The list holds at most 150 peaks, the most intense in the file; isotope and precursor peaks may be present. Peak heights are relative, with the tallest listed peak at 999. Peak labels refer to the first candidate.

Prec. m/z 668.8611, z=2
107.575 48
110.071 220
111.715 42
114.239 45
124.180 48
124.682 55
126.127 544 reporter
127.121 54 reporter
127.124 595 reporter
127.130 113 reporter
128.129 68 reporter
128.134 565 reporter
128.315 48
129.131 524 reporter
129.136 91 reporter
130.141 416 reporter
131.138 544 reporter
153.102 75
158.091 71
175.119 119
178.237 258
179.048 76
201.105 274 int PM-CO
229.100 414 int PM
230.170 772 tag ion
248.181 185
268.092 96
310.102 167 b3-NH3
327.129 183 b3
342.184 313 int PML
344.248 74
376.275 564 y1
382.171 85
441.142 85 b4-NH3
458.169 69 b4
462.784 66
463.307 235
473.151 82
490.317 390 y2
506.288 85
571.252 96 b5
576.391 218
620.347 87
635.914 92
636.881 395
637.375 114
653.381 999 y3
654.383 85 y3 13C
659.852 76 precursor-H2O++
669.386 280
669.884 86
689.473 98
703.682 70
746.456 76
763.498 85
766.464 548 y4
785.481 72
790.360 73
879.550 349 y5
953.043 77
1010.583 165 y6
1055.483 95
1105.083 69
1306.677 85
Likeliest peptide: NDPMLLYNK(tmt)
Estimated confidence: 99%
Mods: a TMT 6/10/11-plex tag on K9
Chemical formula: C57[13C]4H98N13[15N]O17S
Cleavages seen: 6 of 8
Protein: Neprilysin (MME, A0ABI7WS94)
Location: 293-301
Taxon: Felis catus
Neutral mass: 1335.708 Da
Order not fixed by the main ion series: N1-P3

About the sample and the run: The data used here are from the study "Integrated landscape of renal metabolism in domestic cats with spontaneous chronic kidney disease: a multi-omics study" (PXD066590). The sample analysed here came from Felis catus. Experimental condition: material: kidney cortex. Proteins were digested with trypsin. Spectrometer: Orbitrap Fusion Lumos.